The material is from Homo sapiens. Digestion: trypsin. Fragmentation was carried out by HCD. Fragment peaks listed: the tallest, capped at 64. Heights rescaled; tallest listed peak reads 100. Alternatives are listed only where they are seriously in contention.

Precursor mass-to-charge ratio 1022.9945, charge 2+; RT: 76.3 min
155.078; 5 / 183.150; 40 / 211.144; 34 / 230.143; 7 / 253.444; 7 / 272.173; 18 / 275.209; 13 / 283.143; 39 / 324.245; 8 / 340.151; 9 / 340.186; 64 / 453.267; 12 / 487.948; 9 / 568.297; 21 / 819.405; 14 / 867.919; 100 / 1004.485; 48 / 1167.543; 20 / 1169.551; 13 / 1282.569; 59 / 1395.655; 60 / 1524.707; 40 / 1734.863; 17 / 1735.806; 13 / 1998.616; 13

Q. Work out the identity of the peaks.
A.
m/z 275.209: y2
m/z 1004.485: y9
m/z 1167.543: y10
m/z 1282.569: y11
m/z 1395.655: y12
m/z 1524.707: y13
m/z 819.405: y14(2+)
m/z 1734.863: y15
m/z 867.919: y15(2+)
m/z 283.143: a2
m/z 183.150: internal-PL-CO
m/z 211.144: internal-PL
m/z 340.186: internal-PLE
m/z 453.267: internal-PLEI
m/z 568.297: internal-PLEID

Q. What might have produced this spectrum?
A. FYPLEIDYGQ[+0.9840]DEEAVKK (very strong, 99%)

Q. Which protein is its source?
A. Poly [ADP-ribose] polymerase 1 (PARP1, P09874), residues 638 to 654.

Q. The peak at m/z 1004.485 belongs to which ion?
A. Peak at m/z 1004.485, assigned y9: the last 9 residues (GQDEEAVKK), charge 1+.

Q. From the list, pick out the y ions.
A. y2, y9, y10, y11, y12, y13, y14 and y15.

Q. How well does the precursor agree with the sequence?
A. +3.3 ppm, based on a calculated m/z of 1022.9911.